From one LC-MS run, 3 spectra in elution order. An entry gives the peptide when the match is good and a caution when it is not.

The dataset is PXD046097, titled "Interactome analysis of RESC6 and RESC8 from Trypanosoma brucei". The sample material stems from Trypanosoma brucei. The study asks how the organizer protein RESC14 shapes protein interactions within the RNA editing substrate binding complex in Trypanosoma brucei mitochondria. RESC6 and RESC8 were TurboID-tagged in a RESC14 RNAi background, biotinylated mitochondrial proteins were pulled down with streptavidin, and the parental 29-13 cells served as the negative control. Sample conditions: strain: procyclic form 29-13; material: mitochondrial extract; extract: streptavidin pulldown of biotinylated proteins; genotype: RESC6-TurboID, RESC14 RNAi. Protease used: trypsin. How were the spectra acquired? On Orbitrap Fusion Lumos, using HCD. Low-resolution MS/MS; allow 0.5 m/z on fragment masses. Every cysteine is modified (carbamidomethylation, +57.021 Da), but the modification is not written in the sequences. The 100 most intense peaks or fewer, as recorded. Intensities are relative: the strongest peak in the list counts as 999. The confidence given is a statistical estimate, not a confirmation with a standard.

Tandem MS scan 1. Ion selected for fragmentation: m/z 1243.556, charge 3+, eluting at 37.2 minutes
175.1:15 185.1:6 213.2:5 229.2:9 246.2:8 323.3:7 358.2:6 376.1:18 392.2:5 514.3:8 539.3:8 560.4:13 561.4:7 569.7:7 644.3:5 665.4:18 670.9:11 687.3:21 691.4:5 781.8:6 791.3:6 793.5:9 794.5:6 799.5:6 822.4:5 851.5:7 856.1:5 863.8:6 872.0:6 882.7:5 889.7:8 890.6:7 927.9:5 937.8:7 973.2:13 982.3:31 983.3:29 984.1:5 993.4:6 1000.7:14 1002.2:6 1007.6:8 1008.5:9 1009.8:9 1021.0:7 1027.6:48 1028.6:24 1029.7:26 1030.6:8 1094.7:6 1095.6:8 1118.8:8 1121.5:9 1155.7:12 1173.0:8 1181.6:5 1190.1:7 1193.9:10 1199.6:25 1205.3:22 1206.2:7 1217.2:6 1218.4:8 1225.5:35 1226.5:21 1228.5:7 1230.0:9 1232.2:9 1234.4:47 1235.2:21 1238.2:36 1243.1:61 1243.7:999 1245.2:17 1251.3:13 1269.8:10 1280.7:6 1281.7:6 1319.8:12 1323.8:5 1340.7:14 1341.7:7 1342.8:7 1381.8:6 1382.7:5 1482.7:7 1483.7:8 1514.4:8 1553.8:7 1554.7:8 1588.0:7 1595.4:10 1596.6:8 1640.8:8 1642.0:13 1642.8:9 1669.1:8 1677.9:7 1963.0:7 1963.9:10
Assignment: DPYYYNQFHNQQQQYN[+0.9840]QQANQPHQSQQFR
Confidence in the match: unlikely, 35%
Next best: DPYYYNQFHNQQQQYNQQANQPHQSQQFR with an M+1 precursor (unlikely, 25%); DPYYYNQFHNQQQQYNQQ[+0.9840]ANQPHQSQQFR (unlikely, 10%); DPYYYNQFHNQQQQ[+0.9840]YNQQANQPHQSQQFR (unlikely, 5%)
Observed mass: 3727.646 Da
Assignments under the best match: 175.1 y1, 665.4 y5, 793.5 y6, 1027.6 y8, 514.3 y8^2, 1155.7 y9, 1269.8 y10, 1340.7 y11, 670.9 y11^2, 1002.2 y16^2, 1251.3 y20^2, 1319.8 y21^2, 1514.4 y24^2, 1118.8 y26^3, 1205.3 y28^3, 213.2 b2, 376.1 b3, 539.3 b4, 1228.5 b9, 863.8 b13^2, 927.9 b14^2, 358.2 b3-18, 185.1 a2, 1028.6 y8 iso1, 1341.7 y11 iso1

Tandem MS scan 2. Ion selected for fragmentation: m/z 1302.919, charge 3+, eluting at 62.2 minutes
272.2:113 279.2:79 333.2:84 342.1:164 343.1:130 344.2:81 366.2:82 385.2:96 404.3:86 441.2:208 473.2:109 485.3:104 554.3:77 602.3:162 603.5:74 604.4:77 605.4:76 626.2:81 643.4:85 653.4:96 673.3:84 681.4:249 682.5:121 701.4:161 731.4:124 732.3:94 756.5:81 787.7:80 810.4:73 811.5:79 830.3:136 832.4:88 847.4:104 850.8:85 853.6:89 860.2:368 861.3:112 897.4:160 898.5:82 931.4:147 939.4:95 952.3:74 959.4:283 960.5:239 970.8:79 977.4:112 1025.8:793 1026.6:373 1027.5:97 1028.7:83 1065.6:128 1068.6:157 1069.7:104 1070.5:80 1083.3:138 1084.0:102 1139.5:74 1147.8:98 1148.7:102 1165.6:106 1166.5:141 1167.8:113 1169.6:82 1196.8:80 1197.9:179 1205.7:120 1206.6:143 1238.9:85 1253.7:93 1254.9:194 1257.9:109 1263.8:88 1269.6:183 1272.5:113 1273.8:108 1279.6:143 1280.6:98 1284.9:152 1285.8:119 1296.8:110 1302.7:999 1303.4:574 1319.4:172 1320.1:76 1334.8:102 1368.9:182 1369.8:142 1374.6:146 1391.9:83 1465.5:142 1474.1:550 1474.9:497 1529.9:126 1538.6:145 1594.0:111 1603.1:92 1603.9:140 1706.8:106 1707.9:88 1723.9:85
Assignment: VPEDMEEEPIVEDVEDPFVDQEEHEEEPVAAAPR with an M+2 precursor
Confidence in the match: likely, 65%
Next best: VPEDMEEEPIVEDVEDPFVDQ[+0.9840]EEHEEEPVAAAPR with an M+1 precursor (unlikely, 35%)
The extra dalton could be deamidation or an isotope peak.
Observed mass: 3905.735 Da (M+2 peak)
Assignments under the best match: 272.2 y2, 485.3 y5, 681.4 y7, 810.4 y8, 939.4 y9, 1068.6 y10, 1205.7 y11, 1334.8 y12, 1706.8 y15, 1025.8 y18^2, 1083.3 y19^2, 1147.8 y20^2, 1254.9 y22^2, 1319.4 y23^2, 1368.9 y24^2, 1474.1 y26^2, 441.2 b4, 701.4 b6, 830.3 b7, 959.4 b8, 1169.6 b10, 554.3 b5-18, 1148.7 b20-18^2, 1603.9 b27-18^2, 673.3 a6, 931.4 a8, 682.5 y7 iso1, 1069.7 y10 iso1, 1707.9 y15 iso1

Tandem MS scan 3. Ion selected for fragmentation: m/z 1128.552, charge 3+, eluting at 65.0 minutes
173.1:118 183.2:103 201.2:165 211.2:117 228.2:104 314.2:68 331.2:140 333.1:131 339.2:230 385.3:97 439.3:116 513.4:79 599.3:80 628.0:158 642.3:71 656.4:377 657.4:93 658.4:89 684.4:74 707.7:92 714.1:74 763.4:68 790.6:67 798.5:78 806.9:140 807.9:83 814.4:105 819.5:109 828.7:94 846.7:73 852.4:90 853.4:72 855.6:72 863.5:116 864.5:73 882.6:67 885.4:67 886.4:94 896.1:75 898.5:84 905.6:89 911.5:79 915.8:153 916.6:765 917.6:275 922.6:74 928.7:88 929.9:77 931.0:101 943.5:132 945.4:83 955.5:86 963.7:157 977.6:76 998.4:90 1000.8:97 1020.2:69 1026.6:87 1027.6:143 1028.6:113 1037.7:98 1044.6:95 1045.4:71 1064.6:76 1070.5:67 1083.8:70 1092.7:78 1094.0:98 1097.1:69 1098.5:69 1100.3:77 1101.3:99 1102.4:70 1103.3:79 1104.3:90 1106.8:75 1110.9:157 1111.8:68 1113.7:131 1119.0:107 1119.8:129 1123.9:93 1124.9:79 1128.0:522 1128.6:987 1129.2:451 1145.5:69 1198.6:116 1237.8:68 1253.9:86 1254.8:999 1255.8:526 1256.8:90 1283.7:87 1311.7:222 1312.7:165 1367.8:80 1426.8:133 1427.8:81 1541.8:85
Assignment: SLLPSRGDEGDAIDDGEECIPLQPYPLLN[+0.9840]AK
Confidence in the match: probable, 95%
Molecular formula: C146H231N37O53S
Share of listed intensity explained: 41%
Bonds covered: 14 of 30
Observed mass: 3382.634 Da
Assignments: 333.1 y3, 656.4 y6, 819.5 y7, 916.6 y8, 1044.6 y9, 1254.8 y11, 628.0 y11^2, 1367.8 y12, 684.4 y12^2, 201.2 b2, 314.2 b3, 955.5 b9, 1198.6 b12, 1311.7 b13, 1426.8 b14, 714.1 b14^2, 1541.8 b15, 898.5 y8-18, 1026.6 y9-18, 1027.6 y9-17, 1237.8 y11-17, 183.2 b2-18, 855.6 b17-18^2, 173.1 a2, 798.5 a8, 657.4 y6 iso1, 917.6 y8 iso1, 1028.6 y9-17 iso1, 1255.8 y11 iso1, 1312.7 b13 iso1, 1427.8 b14 iso1